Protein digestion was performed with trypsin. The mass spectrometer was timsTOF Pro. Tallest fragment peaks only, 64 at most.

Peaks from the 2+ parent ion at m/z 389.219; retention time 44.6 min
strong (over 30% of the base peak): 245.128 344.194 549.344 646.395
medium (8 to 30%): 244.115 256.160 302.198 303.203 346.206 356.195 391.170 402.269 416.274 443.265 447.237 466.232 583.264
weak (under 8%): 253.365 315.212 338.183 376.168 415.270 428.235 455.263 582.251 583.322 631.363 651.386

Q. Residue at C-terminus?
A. Lysine, i.e. K.

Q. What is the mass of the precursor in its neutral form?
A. With 1.00728 as the proton mass, (m/z − 1.00728) × 2 = 776.423 Da.

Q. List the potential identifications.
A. MPFVVGK (99%)

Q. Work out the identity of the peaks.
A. 549.344: y5 | 344.194: int. PFV | 646.395: y6 | 303.203: y3 | 402.269: y4 | 443.265: int. PFVV | 376.168: b3

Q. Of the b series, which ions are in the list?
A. b3.